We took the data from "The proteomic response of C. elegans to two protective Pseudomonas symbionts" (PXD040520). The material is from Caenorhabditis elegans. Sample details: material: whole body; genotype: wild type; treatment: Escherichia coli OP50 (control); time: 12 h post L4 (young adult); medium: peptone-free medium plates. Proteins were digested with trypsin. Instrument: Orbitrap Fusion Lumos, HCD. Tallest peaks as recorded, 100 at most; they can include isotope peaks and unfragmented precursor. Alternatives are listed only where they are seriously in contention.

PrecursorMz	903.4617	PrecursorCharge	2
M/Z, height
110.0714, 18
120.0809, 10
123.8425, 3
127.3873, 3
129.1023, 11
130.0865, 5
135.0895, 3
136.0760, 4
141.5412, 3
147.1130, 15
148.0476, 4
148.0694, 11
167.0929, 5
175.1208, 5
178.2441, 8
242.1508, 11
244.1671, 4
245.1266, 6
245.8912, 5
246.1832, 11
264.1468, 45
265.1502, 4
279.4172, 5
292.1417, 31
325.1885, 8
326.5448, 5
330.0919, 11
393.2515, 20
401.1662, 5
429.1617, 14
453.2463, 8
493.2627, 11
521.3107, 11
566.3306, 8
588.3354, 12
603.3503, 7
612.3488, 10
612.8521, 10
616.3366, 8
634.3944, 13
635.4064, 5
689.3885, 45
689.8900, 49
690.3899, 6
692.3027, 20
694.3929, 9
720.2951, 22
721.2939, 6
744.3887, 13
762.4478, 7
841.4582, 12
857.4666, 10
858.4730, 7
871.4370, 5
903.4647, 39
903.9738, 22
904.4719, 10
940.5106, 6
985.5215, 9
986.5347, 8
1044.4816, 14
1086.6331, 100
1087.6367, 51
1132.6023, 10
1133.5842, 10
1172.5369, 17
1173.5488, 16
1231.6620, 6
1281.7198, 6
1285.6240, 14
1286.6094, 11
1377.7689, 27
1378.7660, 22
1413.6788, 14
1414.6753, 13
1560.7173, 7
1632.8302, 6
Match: C[+39.9949]WVPGHPNIQLQFVK - 75% or another sequence or form - 25%
What each peak is: 110.0714 (immonium H); 120.0809 (immonium F); 129.1023 (y1-H2O); 130.0865 (y1-NH3); 147.1130 (y1); 242.1508 (internal IQ); 246.1832 (y2); 292.1417 (internal PGH); 325.1885 (internal PNI); 330.0919 (b2); 393.2515 (y3); 401.1662 (a3); 429.1617 (b3); 453.2463 (internal PNIQ); 521.3107 (y4); 566.3306 (internal PNIQL); 612.3488 (y10²⁺); 612.8521 (y10²⁺+i); 634.3944 (y5); 689.3885 (y12²⁺); 689.8900 (y12²⁺+i); 690.3899 (y12²⁺+2i); 692.3027 (a6); 694.3929 (internal PNIQLQ); 720.2951 (b6); 721.2939 (b6+i); 762.4478 (y6); 903.4647 (parent²⁺); 903.9738 (parent²⁺+i); 904.4719 (parent²⁺+2i); 1044.4816 (b9); 1086.6331 (y9); 1087.6367 (y9+i); 1172.5369 (b10); 1173.5488 (b10+i); 1285.6240 (b11); 1377.7689 (y12); 1378.7660 (y12+i); 1413.6788 (b12); 1414.6753 (b12+i)